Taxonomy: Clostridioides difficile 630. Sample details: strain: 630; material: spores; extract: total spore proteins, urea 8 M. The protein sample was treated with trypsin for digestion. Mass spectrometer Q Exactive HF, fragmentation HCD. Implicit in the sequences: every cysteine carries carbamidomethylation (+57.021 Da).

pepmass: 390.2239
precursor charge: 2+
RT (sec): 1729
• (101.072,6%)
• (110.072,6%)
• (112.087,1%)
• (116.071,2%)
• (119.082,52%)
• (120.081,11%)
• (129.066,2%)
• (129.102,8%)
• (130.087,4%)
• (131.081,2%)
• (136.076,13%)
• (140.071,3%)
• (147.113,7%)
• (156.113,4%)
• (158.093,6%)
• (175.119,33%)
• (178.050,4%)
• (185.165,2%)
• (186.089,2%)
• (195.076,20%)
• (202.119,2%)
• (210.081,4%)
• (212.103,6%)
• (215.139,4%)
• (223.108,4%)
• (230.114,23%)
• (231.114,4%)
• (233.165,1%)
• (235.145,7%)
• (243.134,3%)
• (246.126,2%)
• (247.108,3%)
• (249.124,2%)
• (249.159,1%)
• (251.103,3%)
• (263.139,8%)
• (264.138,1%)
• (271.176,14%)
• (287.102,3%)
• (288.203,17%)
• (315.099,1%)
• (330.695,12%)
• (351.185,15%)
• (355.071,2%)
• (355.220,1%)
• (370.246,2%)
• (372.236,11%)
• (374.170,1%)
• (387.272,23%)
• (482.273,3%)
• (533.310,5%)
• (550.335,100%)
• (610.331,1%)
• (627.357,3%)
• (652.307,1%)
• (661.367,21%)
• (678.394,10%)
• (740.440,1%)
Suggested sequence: AGTVYIR (55%); alternatively AGTYVIR (15%)
These differ by one swap of neighbours.
Observed mass: 778.433 Da
Fragment matches (first sequence): 101.072 [a2] | 112.087 [imm. R-NH3] | 129.066 [b2] | 136.076 [imm. Y] | 158.093 [y1-NH3] | 175.119 [y1] | 202.119 [a3] | 212.103 [b3-H2O] | 230.114 [b3] | 235.145 [int(VY-CO)] | 263.139 [int(VY)] | 271.176 [y2-NH3] | 288.203 [y2] | 533.310 [y4-NH3] | 550.335 [y4]